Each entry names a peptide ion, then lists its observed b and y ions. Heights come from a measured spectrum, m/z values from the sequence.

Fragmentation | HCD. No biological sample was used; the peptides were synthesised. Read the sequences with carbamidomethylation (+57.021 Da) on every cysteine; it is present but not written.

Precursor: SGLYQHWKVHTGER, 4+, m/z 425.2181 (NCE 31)
145.06 32 "b2",
175.12 26 "y1",
181.10 24 "y3^2",
231.62 3 "y4^2",
258.14 9 "b3",
276.16 2 "y7^3",
300.15 35 "y5^2",
304.16 2 "y2",
334.17 5 "b8^3",
338.18 2 "y8^3",
349.68 9 "y6^2",
361.18 29 "y3",
383.87 29 "y9^3",
413.73 17 "y7^2",
421.21 29 "b4",
426.55 6 "y10^3",
462.23 72 "y4",
480.91 95 "y11^3",
506.77 50 "y8^2",
518.60 42 "y12^3",
537.61 67 "y13^3",
575.30 100 "y9^2",
599.29 54 "y5",
618.82 1 "b10^2",
639.33 13 "y10^2",
698.36 34 "y6",
720.86 33 "y11^2",
826.45 24 "y7",
1012.53 17 "y8",
1149.59 2 "y9"

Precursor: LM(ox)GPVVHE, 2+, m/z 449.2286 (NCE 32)
148.06 3 "y1",
261.13 10 "b2",
285.12 100 "y2",
290.66 7 "y5^2",
318.15 4 "b3",
319.17 2 "y6^2",
384.19 29 "y3",
392.69 5 "y7^2",
483.26 5 "y4",
514.27 2 "b5",
580.31 16 "y5",
613.34 4 "b6",
637.33 57 "y6",
784.37 18 "y7"

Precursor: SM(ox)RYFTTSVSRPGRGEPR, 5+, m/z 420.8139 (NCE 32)
175.12 13 "y1",
196.09 2 "b3^2",
272.17 53 "y2",
277.62 2 "b4^2",
337.85 4 "y9^3",
370.88 7 "y10^3",
384.71 8 "y7^2",
391.18 12 "b3",
399.89 40 "y11^3",
401.21 5 "y3",
433.57 69 "y12^3",
458.24 6 "y4",
467.25 100 "y13^3",
506.28 3 "y9^2",
516.27 13 "y14^3",
554.24 11 "b4",
555.81 3 "y10^2",
570.63 2 "y15^3",
599.33 6 "y11^2",
649.85 3 "y12^2",
700.37 2 "y13^2",
701.31 4 "b5"

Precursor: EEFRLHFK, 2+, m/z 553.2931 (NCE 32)
147.11 47 "y1",
259.09 8 "b2",
294.18 84 "y2",
406.71 52 "b6^2",
424.25 37 "y6^2",
431.24 12 "y3",
480.24 27 "b7^2",
488.77 14 "y7^2",
562.26 19 "b4",
675.35 19 "b5",
700.43 6 "y5",
812.40 100 "b6",
847.49 17 "y6",
959.47 27 "b7",
976.54 5 "y7"

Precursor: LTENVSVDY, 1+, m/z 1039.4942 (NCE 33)
182.08 6 "y1",
215.14 59 "b2",
297.11 33 "y2",
344.18 22 "b3",
396.18 7 "y3",
458.22 100 "b4",
483.21 4 "y4",
557.29 87 "b5",
582.28 6 "y5",
644.33 20 "b6",
743.39 7 "b7",
858.42 4 "b8"

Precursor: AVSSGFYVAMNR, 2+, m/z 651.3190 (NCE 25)
171.11 53 "b2",
175.12 10 "y1",
258.14 20 "b3",
289.16 10 "y2",
420.20 20 "y3",
491.24 57 "y4",
549.27 10 "b6",
566.27 10 "y10^2",
590.31 47 "y5",
712.33 3 "b7",
753.37 77 "y6",
900.44 30 "y7",
957.46 53 "y8",
1044.49 33 "y9",
1131.53 100 "y10"

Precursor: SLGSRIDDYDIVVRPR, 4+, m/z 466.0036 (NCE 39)
175.12 31 "y1",
201.12 20 "b2",
258.14 3 "b3",
264.17 7 "y4^2",
272.17 21 "y2",
313.71 12 "y5^2",
370.25 100 "y6^2",
427.76 5 "y7^2",
428.27 5 "y3",
506.28 2 "y12^3",
509.30 31 "y8^2",
527.34 17 "y4",
535.29 4 "y13^3",
554.30 75 "y14^3",
566.81 15 "y9^2",
591.99 3 "y15^3",
624.32 21 "y10^2",
626.41 19 "y5",
680.86 16 "y11^2",
729.39 3 "b7",
739.49 3 "y6"

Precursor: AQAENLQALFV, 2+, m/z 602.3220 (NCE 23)
118.09 13 "y1",
200.10 16 "b2",
265.15 100 "y2",
378.24 8 "y3",
449.28 6 "y4",
577.33 12 "y5",
627.31 15 "b6",
755.37 10 "b7",
826.41 44 "b8",
939.49 78 "b9",
1086.56 10 "b10"